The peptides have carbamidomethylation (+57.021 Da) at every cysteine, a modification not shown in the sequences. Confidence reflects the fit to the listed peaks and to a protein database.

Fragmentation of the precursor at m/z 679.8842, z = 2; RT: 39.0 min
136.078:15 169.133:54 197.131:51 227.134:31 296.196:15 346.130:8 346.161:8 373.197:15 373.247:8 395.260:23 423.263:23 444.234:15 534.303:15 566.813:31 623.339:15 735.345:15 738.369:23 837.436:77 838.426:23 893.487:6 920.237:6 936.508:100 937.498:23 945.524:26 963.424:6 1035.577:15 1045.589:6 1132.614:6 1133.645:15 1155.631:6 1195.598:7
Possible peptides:
  [Acetyl]-ALPVVVDAEYLK [99%]
Formula: C64H103N13O19 | Theoretical neutral mass: 1357.7493 Da | Error: +3.3 ppm | Bonds covered: 7 of 11 | Taxon: Cicer arietinum | Precursor neutral mass: 1357.754 Da
Interpreted peaks: b9 936.508 | y7 837.436 | int. PV-28 169.133 | int. PV 197.131 | y10^2 566.813 | b4 423.263 | y6 738.369 | imm(Y) 136.078 | a3 296.196 | y5 623.339 | y9 1035.577 | y10 1132.614

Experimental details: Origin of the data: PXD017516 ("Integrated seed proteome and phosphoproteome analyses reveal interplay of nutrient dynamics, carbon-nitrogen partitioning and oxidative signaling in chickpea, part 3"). The sample under study is from Cicer arietinum. Conditions of this sample: material: seed; extract: TiO2 phosphopeptide enrichment. The protein sample was treated with trypsin for digestion. Source instrument: TripleTOF 6600.